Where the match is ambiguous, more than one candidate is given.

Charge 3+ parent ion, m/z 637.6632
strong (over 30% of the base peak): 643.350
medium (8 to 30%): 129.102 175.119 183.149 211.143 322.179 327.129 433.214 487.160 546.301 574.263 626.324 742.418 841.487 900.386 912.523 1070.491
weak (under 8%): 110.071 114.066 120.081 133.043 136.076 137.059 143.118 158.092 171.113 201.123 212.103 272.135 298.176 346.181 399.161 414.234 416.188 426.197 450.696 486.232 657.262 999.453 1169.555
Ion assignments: 643.350: y6+, 433.214: y4+, 183.149: internal PI-CO, 900.386: b8+, 742.418: y7+, 322.179: y6++, 1070.491: b10+, 175.119: y1+, 327.129: internal PND, 546.301: y5+, 487.160: internal C[+57.0215]PND, 912.523: y9+, 841.487: y8+, 211.143: internal PI, 626.324: y6-NH3+, 574.263: b5+, 133.043: Imm-C(cam), 999.453: b9+, 1169.555: b11+, 414.234: b4+, 171.113: internal GI, 143.118: internal GI-CO, 212.103: internal PN, 426.197: internal PNDV, 450.696: b8++, 272.135: y2-NH3+, 416.188: y4-NH3+, 298.176: internal PIS, 158.092: y1-NH3+, 201.123: internal IS, 346.181: y3+
Possible identities:
1) DKGIC[+57.0215]PNDVAVVPISGNR	99%
PTMs: carbamidomethylation on C5; Elemental formula: C80H135N25O27S; Matched intensity: 90%; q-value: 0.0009; Protein match: Prolactin-inducible protein homolog (Pip, A6IF54); Position in protein: 119-136; Species: Rattus norvegicus; Neutral mass: 1909.968 Da

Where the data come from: Sample source (organism): Rattus norvegicus. The study defines the protein composition of scent marks deposited by female rats and compares it with voided urine and clitoral gland extracts to identify the tissue origin of scent proteins. Samples come from Brown Norway and Wistar Han laboratory females and from wild-caught females, and were analysed by label-free quantitative proteomics. The sample: method: nanoLC-MS/MS, data-dependent acquisition, label-free. The protease here was trypsin.